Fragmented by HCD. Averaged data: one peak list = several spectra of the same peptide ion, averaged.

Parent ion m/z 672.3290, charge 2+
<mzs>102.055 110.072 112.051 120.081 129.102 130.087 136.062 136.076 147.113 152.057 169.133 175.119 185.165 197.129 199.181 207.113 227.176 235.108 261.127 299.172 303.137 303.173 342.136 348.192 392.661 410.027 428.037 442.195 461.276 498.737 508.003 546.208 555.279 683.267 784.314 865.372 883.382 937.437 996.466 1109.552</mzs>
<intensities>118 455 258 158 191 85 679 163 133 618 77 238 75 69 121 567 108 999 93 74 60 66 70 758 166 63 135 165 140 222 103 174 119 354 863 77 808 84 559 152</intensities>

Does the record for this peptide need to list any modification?
Yes. Modification entry: phosphorylation on Y8.

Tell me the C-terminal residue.
The residue is arginine (R).

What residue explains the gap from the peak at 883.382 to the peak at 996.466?
It works out to 113.084, which fits leucine or isoleucine (L/I) (residue mass 113.084).

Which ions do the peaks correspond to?
175.12 y1, 546.21 y3, 683.27 y4, 784.31 y5, 392.66 y5(2+), 883.38 y6, 442.20 y6(2+), 996.47 y7, 498.74 y7(2+), 1109.55 y8, 555.28 y8(2+), 235.11 b2, 348.19 b3, 461.28 b4, 865.37 y6-H2O, 207.11 a2, 199.18 int II-CO, 227.18 int II, 110.07 immonium H, 120.08 immonium F, 136.08 immonium Y

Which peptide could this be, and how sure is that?
1. SFIIVTHY[Phospho]QR - 0.99

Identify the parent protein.
Probable ATP-dependent transporter SufC (sufC, P77499), residues 197 to 206.